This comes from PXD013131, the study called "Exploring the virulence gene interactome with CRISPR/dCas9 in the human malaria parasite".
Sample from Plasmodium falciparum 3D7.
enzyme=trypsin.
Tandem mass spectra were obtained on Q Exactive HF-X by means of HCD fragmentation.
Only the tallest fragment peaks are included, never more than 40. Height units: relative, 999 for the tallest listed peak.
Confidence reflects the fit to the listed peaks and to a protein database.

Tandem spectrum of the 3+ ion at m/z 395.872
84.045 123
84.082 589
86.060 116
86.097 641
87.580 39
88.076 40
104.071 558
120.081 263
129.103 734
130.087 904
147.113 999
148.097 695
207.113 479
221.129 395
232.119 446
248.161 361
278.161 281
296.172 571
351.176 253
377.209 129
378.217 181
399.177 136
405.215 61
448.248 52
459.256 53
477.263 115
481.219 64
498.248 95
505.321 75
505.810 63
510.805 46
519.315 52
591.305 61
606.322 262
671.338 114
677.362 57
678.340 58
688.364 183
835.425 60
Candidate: VNHFPNTQTK [0.99]
Matched intensity: 49%
Bonds covered: 6 of 9
Protein's organism: Plasmodium falciparum
Annotated peaks: 147.113 -> y1; 130.087 -> y1-17; 129.103 -> y1-18; 84.082 -> Imm-K-17; 248.161 -> y2; 120.081 -> Imm-F; 351.176 -> b3; 688.364 -> y6; 399.177 -> internal-NHF; 84.045 -> Imm-Q-17; 477.263 -> y4; 671.338 -> y6-17; 498.248 -> b4; 481.219 -> b4-17; 591.305 -> y5; 835.425 -> y7; 459.256 -> y4-18